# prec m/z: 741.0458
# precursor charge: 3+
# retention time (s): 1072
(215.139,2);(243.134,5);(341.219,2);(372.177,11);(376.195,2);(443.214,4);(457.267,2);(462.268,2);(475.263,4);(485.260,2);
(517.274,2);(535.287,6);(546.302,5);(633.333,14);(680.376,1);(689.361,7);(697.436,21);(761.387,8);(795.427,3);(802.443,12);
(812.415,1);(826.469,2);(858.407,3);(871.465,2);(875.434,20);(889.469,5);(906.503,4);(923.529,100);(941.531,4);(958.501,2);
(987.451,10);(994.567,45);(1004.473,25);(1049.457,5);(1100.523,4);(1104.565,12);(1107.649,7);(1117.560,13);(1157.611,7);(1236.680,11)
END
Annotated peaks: 376.20 y3, 475.26 y4, 517.27 b5-H2O, 535.29 b5, 546.30 y5, 633.33 y6, 689.36 b7, 761.39 y7, 802.44 b8, 858.41 y8-NH3, 871.47 b9-H2O, 875.43 y8, 889.47 b9, 958.50 b10-H2O, 987.45 y9-NH3, 1004.47 y9, 1100.52 y10-NH3, 1104.57 b11, 1117.56 y10
Candidates:
#1 KATAYPGISSQLENQSAVNSR (firm)
Mods: none
Theoretical neutral mass: 2220.1135 Da
Mass error: +0.9 ppm
Bonds covered: 12 of 20
From protein: DJ-1/PfpI domain-containing protein (PPAR00522_LOCUS13917, A0A7S0YN02)
Residues whose order the peaks leave open: K1-Y5, P6-G7, S10-Q11, N19-R21
Likely co-fragmented peptide: LEEIAPEPSLRPK, charge 2, m/z 739.91; its peaks: 243.13 b2, 372.18 b3, 485.26 b4, 697.44 y6, 923.53 y8, 994.57 y9, 1107.65 y10

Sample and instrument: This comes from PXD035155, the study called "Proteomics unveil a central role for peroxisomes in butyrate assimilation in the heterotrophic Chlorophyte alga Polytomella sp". The sample derives from Polytomella sp. SAG 198.80. Sample conditions: strain: SAG 198.80; material: cells; medium: HBP medium with butyrate (1 gC/L); time: exponential growth phase. Enzyme: trypsin. The data come from Q Exactive HF.